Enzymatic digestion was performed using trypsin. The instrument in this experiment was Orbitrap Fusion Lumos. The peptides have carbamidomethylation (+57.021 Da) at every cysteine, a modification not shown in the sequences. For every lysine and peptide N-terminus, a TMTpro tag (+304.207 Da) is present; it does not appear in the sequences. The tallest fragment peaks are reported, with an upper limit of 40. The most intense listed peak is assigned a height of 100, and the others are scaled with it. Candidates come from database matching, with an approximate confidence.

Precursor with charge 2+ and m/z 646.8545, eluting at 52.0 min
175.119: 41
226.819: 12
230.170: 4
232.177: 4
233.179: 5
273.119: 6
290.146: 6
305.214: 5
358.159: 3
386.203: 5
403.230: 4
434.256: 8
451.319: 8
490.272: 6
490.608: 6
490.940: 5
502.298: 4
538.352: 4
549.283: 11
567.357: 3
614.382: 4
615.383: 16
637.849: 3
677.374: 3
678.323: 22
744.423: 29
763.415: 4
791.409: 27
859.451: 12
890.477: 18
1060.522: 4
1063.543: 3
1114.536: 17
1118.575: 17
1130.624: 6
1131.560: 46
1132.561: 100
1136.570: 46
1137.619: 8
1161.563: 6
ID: EDEIVIDR
Assignment confidence: 99%
Mods: only the fixed ones; Chemical formula: C49[13C]7H94N12[15N]2O20; Theoretical neutral mass: 1291.6944 Da; Error: +0.0 ppm; Explained intensity: 41%; Bonds covered: 7 of 7; Order not shown by the fragments: none
Annotated peaks:
175.119: 41 <y1>
226.819: 12 <none>
230.170: 4 <none>
232.177: 4 <none>
233.179: 5 <none>
273.119: 6 <y2-NH3>
290.146: 6 <y2>
305.214: 5 <cleaved tag>
358.159: 3 <int DEI>
386.203: 5 <y3-NH3>
403.230: 4 <y3>
434.256: 8 <b1>
451.319: 8 <none>
490.272: 6 <none>
490.608: 6 <none>
490.940: 5 <none>
502.298: 4 <y4>
538.352: 4 <none>
549.283: 11 <b2>
567.357: 3 <none>
614.382: 4 <none>
615.383: 16 <y5>
637.849: 3 <parent-H2O(2+)>
677.374: 3 <none>
678.323: 22 <b3>
744.423: 29 <y6>
763.415: 4 <a4>
791.409: 27 <b4>
859.451: 12 <y7>
890.477: 18 <b5>
1060.522: 4 <none>
1063.543: 3 <none>
1114.536: 17 <none>
1118.575: 17 <none>
1130.624: 6 <none>
1131.560: 46 <none>
1132.561: 100 <none>
1136.570: 46 <none>
1137.619: 8 <none>
1161.563: 6 <none>